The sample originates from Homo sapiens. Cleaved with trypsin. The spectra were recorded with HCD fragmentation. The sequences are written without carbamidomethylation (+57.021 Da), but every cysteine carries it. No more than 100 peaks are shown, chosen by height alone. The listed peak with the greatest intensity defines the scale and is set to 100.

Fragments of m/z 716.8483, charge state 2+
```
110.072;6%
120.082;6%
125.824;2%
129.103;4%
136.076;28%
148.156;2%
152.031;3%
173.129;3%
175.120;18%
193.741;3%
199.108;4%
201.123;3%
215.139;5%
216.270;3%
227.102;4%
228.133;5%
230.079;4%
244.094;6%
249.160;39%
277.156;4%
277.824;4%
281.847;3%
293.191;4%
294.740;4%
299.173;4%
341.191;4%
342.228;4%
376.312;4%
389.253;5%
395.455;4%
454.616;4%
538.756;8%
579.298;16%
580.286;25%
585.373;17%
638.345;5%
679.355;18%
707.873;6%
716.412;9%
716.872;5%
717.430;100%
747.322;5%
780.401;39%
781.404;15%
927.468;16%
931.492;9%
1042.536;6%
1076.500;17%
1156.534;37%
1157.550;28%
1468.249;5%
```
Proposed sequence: LYDNFTVYNQR
Confidence in the match: 99%
Not ruled out: none found
Monoisotopic mass: 1431.6783 Da | Precursor mass error: +2.6 ppm | Order taken from the database: L1-Y2, D3-N4, Y8-Q10
Peak labels:
120.082  Imm-F
136.076  Imm-Y
173.129  internal TV-28
175.120  y1
201.123  internal TV
230.079  internal DN
249.160  a2
277.156  b2
580.286  y4
679.355  y5
780.401  y6
781.404  y6+i
927.468  y7
1156.534  y9